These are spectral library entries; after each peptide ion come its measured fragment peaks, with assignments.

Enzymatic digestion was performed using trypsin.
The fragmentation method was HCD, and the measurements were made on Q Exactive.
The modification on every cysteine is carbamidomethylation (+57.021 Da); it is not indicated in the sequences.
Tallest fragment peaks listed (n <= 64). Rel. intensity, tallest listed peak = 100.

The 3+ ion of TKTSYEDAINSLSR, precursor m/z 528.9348
120.081 12
129.102 32
136.076 20 immonium Y
143.118 27
147.112 6
157.133 7
158.092 6 y1-NH3
159.076 10
159.092 12
169.133 10
171.113 11
173.129 8
175.119 27 y1
185.129 6
185.165 7
187.071 5
187.144 10
197.128 11
200.139 8
201.123 7
215.139 9
228.134 21
230.149 10 b2
242.150 9
251.102 6
262.151 11 y2
272.159 9
285.155 23
288.202 25
299.171 6 internal AIN
301.117 7
370.244 10
375.235 13 y3
393.726 9
398.241 14
401.287 12
413.181 6 b7^2
436.238 11
462.267 33 y4
520.247 5
531.292 5
558.299 7 y5-H2O
559.283 20 y5-NH3
573.335 7
576.309 100 y5
590.334 6
617.340 7
640.804 9
644.373 11
686.421 8
689.393 21 y6
701.392 5
715.413 8
718.383 10
738.390 6
786.449 13
814.478 15
825.358 12 b7
826.375 6
843.470 6
875.459 5 y8
878.386 7 b8-H2O
888.483 13
896.398 29 b8
Probability: 99%

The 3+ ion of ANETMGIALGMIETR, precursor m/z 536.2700
120.081 45
129.102 20
136.076 12
141.102 21
143.118 13
145.097 7
147.113 11
157.133 15
169.061 6 b2-NH3
169.097 17
171.113 10
173.093 8
173.128 33
175.119 19 y1
183.149 13
185.128 11
186.087 13 b2
197.129 7
199.180 8
201.123 40
211.144 14
213.087 7
215.139 14
229.119 8
229.155 11
233.164 7
242.149 7 internal GIA
243.133 18
248.161 13
262.118 10
276.166 21 y2
288.118 8
299.062 32
300.119 8
324.227 8
344.197 10
359.202 9
372.191 12
405.210 24 y3
415.038 9
451.770 29
503.105 7
518.295 38 y4
571.381 64
600.389 8
604.239 8 b6
649.332 22 y5
671.420 8
682.413 13
700.299 7 b7-NH3
700.424 20
706.354 100 y6
717.318 7 b7
739.376 6
770.348 7 b8-H2O
771.330 7 b8-NH3
788.354 9 b8
819.440 21 y7
843.411 19
887.408 6
890.476 11 y8
902.535 16
958.451 7
996.519 10
Probability: 99%

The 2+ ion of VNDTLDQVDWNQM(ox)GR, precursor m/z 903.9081
175.118 6 y1
197.091 6 b2-NH3
200.140 5 internal QV-CO
214.118 19 b2
217.081 11 internal DT
228.135 6 internal QV
230.077 9 internal ND
232.140 20 y2
244.092 4 internal DQ
312.156 7 internal DTL-H2O
313.114 13 internal NDT-H2O
315.177 5 y3-CH4SO
329.145 24 b3
330.167 5 internal DTL
331.124 11 internal NDT
379.175 18 y3
385.169 6
395.154 6
412.182 19 b4-H2O
413.165 8 b4-NH3
426.197 16
427.185 6
430.192 26 b4
443.235 5 y4-CH4SO
444.209 10 internal NDTL
445.193 6 internal DTLD
498.259 5
507.234 18 y4
515.284 9 a5
525.266 11 b5-H2O
543.278 12 b5
557.282 12 y5-CH4SO
559.232 6
621.276 40 y5
623.272 5
640.294 5 b6-H2O
641.284 4
658.304 13 b6
672.322 5
743.357 14 y6-CH4SO
751.325 5
768.355 7 b7-H2O
769.340 11 b7-NH3
786.360 13 b7
807.355 44 y6
858.383 31 y7-CH4SO
868.409 7 b8-NH3
885.432 12 b8
886.423 6
895.392 8 parent-NH3^2
922.382 100 y7
957.451 16 y8-CH4SO
1000.452 6 b9
1021.449 46 y8
1085.507 12 y9-CH4SO
1132.490 11 y9-NH3
1149.510 30 y9
1200.540 24 y10-CH4SO
1247.493 8
1264.536 61 y10
1313.621 9 y11-CH4SO
1377.620 18 y11
1478.668 7 y12
1593.695 7 y13
Probability: 99%